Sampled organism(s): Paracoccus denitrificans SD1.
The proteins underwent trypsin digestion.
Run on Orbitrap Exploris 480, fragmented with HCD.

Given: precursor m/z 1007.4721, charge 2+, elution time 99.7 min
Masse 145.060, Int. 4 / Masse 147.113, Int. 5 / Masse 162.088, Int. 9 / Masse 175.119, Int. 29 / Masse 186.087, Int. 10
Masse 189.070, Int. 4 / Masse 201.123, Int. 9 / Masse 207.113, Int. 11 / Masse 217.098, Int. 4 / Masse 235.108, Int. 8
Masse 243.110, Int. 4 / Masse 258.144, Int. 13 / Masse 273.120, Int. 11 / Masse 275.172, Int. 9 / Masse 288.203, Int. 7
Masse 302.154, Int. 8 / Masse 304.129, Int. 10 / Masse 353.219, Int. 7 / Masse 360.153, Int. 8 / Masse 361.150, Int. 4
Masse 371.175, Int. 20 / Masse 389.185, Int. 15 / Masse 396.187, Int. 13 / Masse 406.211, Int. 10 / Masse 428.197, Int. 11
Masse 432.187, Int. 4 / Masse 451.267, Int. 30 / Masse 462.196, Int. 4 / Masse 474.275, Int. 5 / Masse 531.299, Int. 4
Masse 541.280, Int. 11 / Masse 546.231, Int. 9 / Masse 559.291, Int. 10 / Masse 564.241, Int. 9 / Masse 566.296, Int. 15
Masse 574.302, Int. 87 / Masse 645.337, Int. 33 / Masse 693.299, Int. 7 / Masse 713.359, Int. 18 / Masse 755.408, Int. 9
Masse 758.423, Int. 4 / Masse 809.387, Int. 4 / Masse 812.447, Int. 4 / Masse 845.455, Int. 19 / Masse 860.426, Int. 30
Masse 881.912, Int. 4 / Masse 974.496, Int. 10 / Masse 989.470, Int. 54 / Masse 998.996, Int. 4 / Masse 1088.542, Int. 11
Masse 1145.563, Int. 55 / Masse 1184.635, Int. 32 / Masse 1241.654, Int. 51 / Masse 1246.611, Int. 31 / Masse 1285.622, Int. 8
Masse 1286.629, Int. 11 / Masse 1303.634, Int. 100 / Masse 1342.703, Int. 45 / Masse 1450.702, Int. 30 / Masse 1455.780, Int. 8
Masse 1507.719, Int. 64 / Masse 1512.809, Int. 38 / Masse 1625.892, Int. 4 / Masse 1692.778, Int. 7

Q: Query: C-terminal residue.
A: Arginine (R)

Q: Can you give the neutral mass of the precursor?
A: A neutral mass of 2012.930 Da follows from (m/z − 1.00728) × 2.

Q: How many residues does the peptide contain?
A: It contains 18 residues.

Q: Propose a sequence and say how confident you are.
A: FSSGQGFGTGVEFFDYLR - 99%

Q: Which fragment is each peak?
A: y11+ = 1303.634 | y13+ = 1507.719 | y9+ = 1145.563 | y7+ = 989.470 | y10+ = 1246.611 | y12+ = 1450.702 | y3+ = 451.267 | y6+ = 860.426 | y1+ = 175.119 | y5+ = 713.359 | y4+ = 566.296 | int(TGV) = 258.144 | a2+ = 207.113 | y8+ = 1088.542 | y11-H2O+ isotope = 1286.629 | int(SGQ) = 273.120 | b3-H2O+ = 304.129 | int(GQ) = 186.087 | b6+ = 564.241 | b6-H2O+ = 546.231 | b2+ = 235.108 | int(SSGQ) = 360.153 | y11-H2O+ = 1285.622 | b7-H2O+ = 693.299 | y2+ = 288.203 | int(SG) = 145.060 | b4-H2O+ = 361.150 | b2-H2O+ = 217.098 | int(GQG) = 243.110 | y14-H2O++ = 809.387 | y16-NH3++ = 881.912
Probably co-isolated: MGISLGLTGPLESIAPAMQK, 2+, precursor 1007.54. Ions: y1+ = 147.113 | b2+ = 189.070 | y2+ = 275.172 | b3+ = 302.154 | b4+ = 389.185 | y3+ = 406.211 | b6+ = 559.291 | y5+ = 574.302 | y6+ = 645.337 | y7+ = 758.423 | y8+ = 845.455 | y9+ = 974.496 | y11+ = 1184.635 | y12+ = 1241.654 | y13+ = 1342.703 | y14+ = 1455.780 | y15+ = 1512.809 | y16+ = 1625.892